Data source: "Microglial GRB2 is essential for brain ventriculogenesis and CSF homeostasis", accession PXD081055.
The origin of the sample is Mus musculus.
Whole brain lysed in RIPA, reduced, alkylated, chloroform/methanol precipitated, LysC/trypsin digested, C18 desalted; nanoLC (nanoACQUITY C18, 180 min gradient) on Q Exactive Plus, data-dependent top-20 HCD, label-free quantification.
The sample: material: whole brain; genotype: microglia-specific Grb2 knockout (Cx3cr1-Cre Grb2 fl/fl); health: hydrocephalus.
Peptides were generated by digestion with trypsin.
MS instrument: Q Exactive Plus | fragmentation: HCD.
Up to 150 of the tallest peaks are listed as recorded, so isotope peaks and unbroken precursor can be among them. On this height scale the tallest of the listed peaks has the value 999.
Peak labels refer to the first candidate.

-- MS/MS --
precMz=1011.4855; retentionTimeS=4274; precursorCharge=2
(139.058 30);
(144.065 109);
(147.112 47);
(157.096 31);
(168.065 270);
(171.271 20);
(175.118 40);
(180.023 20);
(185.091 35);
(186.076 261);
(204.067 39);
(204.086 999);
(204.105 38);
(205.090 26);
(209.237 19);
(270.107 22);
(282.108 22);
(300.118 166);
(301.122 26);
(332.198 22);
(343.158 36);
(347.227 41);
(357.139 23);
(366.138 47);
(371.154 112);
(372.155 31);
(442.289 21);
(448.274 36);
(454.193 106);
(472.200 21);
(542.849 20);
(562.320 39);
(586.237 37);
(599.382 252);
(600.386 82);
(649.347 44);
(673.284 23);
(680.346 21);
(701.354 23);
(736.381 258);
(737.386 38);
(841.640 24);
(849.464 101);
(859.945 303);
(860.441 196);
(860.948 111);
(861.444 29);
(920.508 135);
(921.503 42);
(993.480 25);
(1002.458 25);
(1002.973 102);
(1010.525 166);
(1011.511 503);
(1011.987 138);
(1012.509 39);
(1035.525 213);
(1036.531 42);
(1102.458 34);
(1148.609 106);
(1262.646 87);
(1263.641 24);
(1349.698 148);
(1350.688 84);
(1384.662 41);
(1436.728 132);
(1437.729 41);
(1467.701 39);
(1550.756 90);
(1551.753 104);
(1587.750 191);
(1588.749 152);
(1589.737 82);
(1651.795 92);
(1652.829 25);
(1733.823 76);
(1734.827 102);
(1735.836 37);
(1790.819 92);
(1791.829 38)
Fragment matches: 147.11 = y1; 347.23 = y3; 448.27 = y4; 562.32 = y5; 649.35 = y6; 736.38 = y7; 849.46 = y8; 920.51 = y9; 1035.53 = y10; 1148.61 = y11; 1262.65 = y12; 1349.70 = y13; 1436.73 = y14; 1550.76 = y15; 1651.80 = y16; 185.09 = b2; 300.12 = b3; 371.15 = b4; 472.20 = b5; 586.24 = b6; 673.28 = b7; 1102.46 = b11; 282.11 = b3-H2O; 454.19 = b5-H2O; 157.10 = a2; 343.16 = a4; 1002.97 = precursor-NH3++; 301.12 = b3 13C; 372.16 = b4 13C; 737.39 = y7 13C; 1036.53 = y10 13C; 1263.64 = y12 13C; 1437.73 = y14 13C; 1551.75 = y15 13C
Candidate: PSDATNSSNLDALSSNTSLK 99%
Mods: none | Chemical formula: C81H136N24O36 | Error: +0.8 ppm | Intensity explained: 34% | Backbone bonds with an ion: 17 of 19 | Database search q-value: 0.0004 | Source protein: ER membrane protein complex subunit 5 (Mmgt1, Q8K273) | Residues: 103-122 | Organism: Mus musculus